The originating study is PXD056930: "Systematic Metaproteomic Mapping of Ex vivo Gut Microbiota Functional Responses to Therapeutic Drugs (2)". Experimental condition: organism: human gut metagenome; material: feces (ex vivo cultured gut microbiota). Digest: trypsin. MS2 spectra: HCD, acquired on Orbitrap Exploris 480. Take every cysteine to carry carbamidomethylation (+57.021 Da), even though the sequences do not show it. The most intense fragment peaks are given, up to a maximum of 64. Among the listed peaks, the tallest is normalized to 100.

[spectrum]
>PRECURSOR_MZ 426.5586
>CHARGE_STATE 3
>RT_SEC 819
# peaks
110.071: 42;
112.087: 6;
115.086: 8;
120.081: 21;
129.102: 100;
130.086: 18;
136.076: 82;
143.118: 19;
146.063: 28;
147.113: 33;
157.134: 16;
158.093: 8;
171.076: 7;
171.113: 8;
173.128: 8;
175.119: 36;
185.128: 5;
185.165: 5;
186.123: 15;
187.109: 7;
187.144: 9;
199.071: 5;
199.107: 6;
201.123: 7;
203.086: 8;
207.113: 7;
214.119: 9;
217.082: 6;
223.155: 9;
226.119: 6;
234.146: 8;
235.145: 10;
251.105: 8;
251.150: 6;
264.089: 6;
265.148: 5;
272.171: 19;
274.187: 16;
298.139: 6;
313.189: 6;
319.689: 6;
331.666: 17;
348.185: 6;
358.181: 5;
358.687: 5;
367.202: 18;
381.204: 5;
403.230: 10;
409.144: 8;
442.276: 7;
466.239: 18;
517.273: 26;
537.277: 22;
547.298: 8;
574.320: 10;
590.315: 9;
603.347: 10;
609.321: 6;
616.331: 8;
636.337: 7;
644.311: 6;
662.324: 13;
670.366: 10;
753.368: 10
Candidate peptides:
1) RFKDDVNEVR	99%
Molecular formula: C54H88N18O18
Calculated monoisotopic mass: 1276.6524 Da
Matched intensity: 20%
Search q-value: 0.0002
Measured neutral mass: 1276.654 Da
Assigned peaks:
112.087,immonium R-NH3
120.081,immonium F
158.093,y1-NH3
175.119,y1
265.148,b4-H2O^2
274.187,y2
331.666,b5^2
381.204,b6^2
403.230,y3
517.273,y4
547.298,b4
644.311,b5-H2O
662.324,b5